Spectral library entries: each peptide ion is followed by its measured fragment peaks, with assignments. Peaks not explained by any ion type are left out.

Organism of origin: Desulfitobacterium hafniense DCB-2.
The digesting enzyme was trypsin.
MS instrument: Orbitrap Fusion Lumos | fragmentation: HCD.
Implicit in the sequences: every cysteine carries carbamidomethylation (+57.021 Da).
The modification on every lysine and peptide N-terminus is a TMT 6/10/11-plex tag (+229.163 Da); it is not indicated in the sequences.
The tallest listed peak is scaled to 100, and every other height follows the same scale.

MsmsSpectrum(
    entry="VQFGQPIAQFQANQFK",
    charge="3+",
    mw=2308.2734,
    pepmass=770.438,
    masses=[101.072, 120.082, 183.150, 186.089, 200.104, 211.146, 230.172, 276.136, 282.183, 329.242, 376.280, 410.243, 457.302, 523.349, 576.376, 604.371, 634.382, 651.409, 661.393, 748.426, 761.457, 765.452, 789.452, 819.464, 836.490, 886.505, 947.523, 964.549, 971.595, 999.590, 1070.628, 1111.618, 1198.687],
    heights=[4, 16, 23, 4, 8, 10, 14, 8, 7, 8, 19, 5, 22, 24, 4, 14, 5, 8, 22, 4, 21, 16, 100, 4, 17, 4, 6, 7, 5, 14, 11, 5, 5],
    ion=["immonium Q", "immonium F", "internal-PI-CO", "internal-GQ", "internal-AQ", "internal-PI", "tag ion", "internal-QF", "internal-PIA", "b1", "y1", "internal-QPIA", "b2", "y2", "a3", "b3", "y3-NH3", "y3", "b4", "y4-NH3", "a5", "y4", "b5", "y5-NH3", "y5", "b6", "y6-NH3", "y6", "a7", "b7", "b8", "y7", "b9"]
)
Confidence in the match: 99%

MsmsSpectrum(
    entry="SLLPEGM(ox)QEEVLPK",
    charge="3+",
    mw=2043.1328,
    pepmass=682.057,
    masses=[205.066, 227.105, 230.172, 237.170, 240.100, 241.084, 258.111, 259.095, 276.104, 284.127, 317.206, 333.126, 369.144, 376.280, 387.155, 402.296, 430.291, 431.164, 473.334, 515.381, 543.376, 559.224, 586.419, 685.489, 688.268, 741.479, 769.474, 814.532, 826.496, 909.534, 973.533],
    heights=[3, 4, 13, 4, 2, 7, 6, 3, 2, 7, 8, 2, 3, 20, 4, 6, 29, 4, 100, 8, 81, 4, 17, 7, 3, 4, 19, 6, 25, 5, 10],
    ion=["internal-GM(ox)", "internal-PE", "tag ion", "y2²⁺", "internal-QE-H2O", "internal-EE-H2O", "internal-QE", "internal-EE", "internal-M(ox)Q", "internal-PEG", "b1", "internal-GM(ox)Q", "internal-QEE-H2O", "y1", "internal-QEE", "a2", "b2", "internal-PEGM(ox)", "y2", "a3", "b3", "internal-PEGM(ox)Q", "y3", "y4", "internal-PEGM(ox)QE", "a5", "b5", "y5", "b6", "b7-CH4SO", "b7"]
)
Confidence in the match: 99%

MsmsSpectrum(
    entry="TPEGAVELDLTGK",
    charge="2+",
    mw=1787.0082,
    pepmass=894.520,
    masses=[199.109, 227.104, 230.172, 284.126, 303.225, 331.220, 355.164, 376.279, 433.301, 454.233, 529.323, 534.350, 557.318, 583.277, 614.340, 647.434, 657.383, 685.377, 756.451, 762.462, 784.447, 875.547, 913.490, 1004.591, 1026.575, 1103.659, 1141.603, 1231.719, 1457.816],
    heights=[7, 8, 100, 14, 41, 51, 20, 16, 28, 9, 7, 24, 12, 9, 11, 40, 11, 22, 5, 20, 11, 21, 17, 23, 5, 11, 26, 15, 28],
    ion=["internal-PE-CO", "internal-PE", "tag ion", "internal-PEG", "a1", "b1", "internal-PEGA", "y1", "y2", "internal-PEGAV", "a3", "y3", "b3", "internal-PEGAVE", "b4", "y4", "a5", "b5", "a6", "y5", "b6", "y6", "b7", "y7", "b8", "y8", "b9", "y10", "y12"]
)
Confidence in the match: 99%

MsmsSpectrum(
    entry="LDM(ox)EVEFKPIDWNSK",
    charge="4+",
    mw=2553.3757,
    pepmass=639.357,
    masses=[102.056, 120.082, 159.093, 230.172, 326.174, 343.257, 376.279, 458.285, 463.312, 505.338, 541.323, 560.329, 577.356, 605.322, 634.381, 670.366, 706.370, 733.907, 734.365, 763.436, 796.969, 833.434, 861.491, 878.463, 896.490, 898.479, 962.476, 1071.576, 1088.601],
    heights=[12, 22, 29, 100, 20, 11, 43, 50, 58, 14, 10, 9, 39, 32, 24, 29, 14, 22, 66, 21, 11, 9, 16, 15, 11, 10, 12, 9, 18],
    ion=["immonium E", "immonium F", "immonium W", "tag ion", "internal-PID", "b1", "y1", "b2", "y2", "internal-FK", "b3-CH4SO", "y3-NH3", "y3", "b3", "internal-EFK", "b4-CH4SO", "a4", "b8²⁺", "b4", "y4", "y9²⁺", "b5", "y10²⁺", "y5", "b11²⁺", "b6-CH4SO", "b6", "y7-NH3", "y7"]
)
Confidence in the match: 99%

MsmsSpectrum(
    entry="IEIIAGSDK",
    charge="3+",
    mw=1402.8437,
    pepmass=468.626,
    masses=[117.067, 145.062, 175.073, 185.057, 203.068, 230.172, 280.668, 289.674, 309.179, 315.262, 343.257, 344.698, 376.279, 444.306, 472.301, 491.307, 557.391, 560.329, 567.375, 578.340, 585.386, 617.351, 635.362, 670.476, 688.389, 698.471, 706.400, 769.509, 826.531],
    heights=[2, 2, 2, 1, 2, 21, 1, 1, 8, 6, 11, 1, 38, 9, 100, 25, 18, 1, 1, 12, 85, 5, 28, 3, 6, 24, 20, 3, 2],
    ion=["internal-GS-CO", "internal-GS", "internal-SD-CO", "internal-SD-H2O", "internal-SD", "tag ion", "y3-H2O²⁺", "y3²⁺", "y4-H2O²⁺", "a1", "b1", "y5-H2O²⁺", "y1", "a2", "b2", "y2", "a3", "y3-H2O", "b3-H2O", "y3", "b3", "y4-H2O", "y4", "a4", "y5-H2O", "b4", "y5", "b5", "b6"]
)
Confidence in the match: 99%

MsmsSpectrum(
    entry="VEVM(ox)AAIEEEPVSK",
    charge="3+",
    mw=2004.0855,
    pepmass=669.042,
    masses=[230.172, 241.084, 259.094, 376.279, 458.285, 463.312, 529.359, 557.354, 562.381, 659.434, 704.391, 711.429, 775.428, 782.467, 846.465],
    heights=[71, 14, 11, 100, 20, 70, 12, 45, 21, 79, 31, 15, 33, 26, 51],
    ion=["tag ion", "internal-EE-H2O", "internal-EE", "y1", "b2", "y2", "a3", "b3", "y3", "y4", "b4", "b5-CH4SO", "b5", "b6-CH4SO", "b6"]
)
Confidence in the match: 99%